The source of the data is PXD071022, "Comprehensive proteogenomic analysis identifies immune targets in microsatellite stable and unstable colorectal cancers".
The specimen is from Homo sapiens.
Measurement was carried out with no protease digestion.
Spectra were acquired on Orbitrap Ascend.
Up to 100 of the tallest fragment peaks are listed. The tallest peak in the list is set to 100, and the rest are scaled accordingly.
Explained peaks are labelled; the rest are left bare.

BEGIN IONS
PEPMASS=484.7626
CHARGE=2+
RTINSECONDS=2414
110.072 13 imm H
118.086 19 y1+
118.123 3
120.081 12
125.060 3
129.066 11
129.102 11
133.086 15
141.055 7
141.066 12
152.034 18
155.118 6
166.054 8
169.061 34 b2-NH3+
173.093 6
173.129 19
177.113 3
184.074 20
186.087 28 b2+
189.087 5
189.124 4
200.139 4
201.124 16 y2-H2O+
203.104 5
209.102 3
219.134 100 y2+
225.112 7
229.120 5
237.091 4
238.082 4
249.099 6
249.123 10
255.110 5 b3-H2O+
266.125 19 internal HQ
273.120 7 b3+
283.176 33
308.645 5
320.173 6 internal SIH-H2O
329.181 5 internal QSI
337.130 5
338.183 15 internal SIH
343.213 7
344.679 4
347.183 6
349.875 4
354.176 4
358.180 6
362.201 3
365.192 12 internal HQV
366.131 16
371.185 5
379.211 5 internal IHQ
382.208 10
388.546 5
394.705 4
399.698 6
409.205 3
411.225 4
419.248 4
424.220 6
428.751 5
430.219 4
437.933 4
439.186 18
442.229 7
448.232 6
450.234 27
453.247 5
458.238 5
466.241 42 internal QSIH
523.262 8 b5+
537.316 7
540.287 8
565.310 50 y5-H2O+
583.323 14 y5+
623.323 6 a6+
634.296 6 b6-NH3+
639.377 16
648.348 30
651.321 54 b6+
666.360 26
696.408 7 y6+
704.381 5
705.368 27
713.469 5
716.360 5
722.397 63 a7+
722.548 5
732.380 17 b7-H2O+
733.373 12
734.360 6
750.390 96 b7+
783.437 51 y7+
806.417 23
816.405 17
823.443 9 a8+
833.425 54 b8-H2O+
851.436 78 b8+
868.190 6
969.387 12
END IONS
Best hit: GQSIHQVTV, very strong
Chemical formula: C41H69N13O14
Calculated monoisotopic mass: 967.5087 Da
Precursor mass error: +2.0 ppm
Intensity explained: 57%
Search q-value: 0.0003
From protein: Signal transducing adapter molecule 2 (STAM2, O75886)
Position in protein: 406-414
Protein's organism: Homo sapiens
Precursor neutral mass: 967.511 Da
Residues whose order the peaks leave open: G1-Q2